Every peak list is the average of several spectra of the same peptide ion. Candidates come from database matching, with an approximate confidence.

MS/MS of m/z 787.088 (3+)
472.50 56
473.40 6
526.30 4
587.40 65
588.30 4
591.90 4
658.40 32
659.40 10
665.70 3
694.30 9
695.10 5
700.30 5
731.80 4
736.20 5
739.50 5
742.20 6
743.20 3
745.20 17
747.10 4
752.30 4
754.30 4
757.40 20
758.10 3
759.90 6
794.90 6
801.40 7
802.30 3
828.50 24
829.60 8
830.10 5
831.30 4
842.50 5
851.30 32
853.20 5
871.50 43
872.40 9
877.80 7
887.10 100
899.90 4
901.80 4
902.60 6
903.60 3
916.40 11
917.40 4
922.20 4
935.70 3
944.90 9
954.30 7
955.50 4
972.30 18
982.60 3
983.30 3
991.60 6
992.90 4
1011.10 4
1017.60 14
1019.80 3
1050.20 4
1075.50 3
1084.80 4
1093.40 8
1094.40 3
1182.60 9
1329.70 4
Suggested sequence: LLSGQDSAVTPLFTTGLADPSIR (90%)
Molecular formula: C104H171N27O35; Theoretical neutral mass: 2358.2431 Da; Share of listed intensity explained: 67%; Protein match: Importin subunit beta-3 (sal3, O74476); Location: 169-191; Protein's organism: Schizosaccharomyces pombe; Order taken from the database: L1-S7, A8-V9, P11-L12, G16-L17, P20-R23
Interpreted peaks: y4 = 472.50 | y4 13C = 473.40 | y5 = 587.40 | y5 13C = 588.30 | b12++ = 591.90 | y6 = 658.40 | y6 13C = 659.40 | y13++ = 694.30 | y14++ = 745.20 | b15-H2O++ = 757.40 | y8 = 828.50 | y8 13C = 829.60 | y16++ = 830.10 | b17++ = 851.30 | b9 = 871.50 | b9 13C = 872.40 | b18++ = 887.10 | b19++ = 944.90 | b12 = 1182.60 | b13 = 1329.70

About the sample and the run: Biological source: Schizosaccharomyces pombe. Fragmentation type: CID. Fragment masses are of low resolution, good to about 0.5 m/z.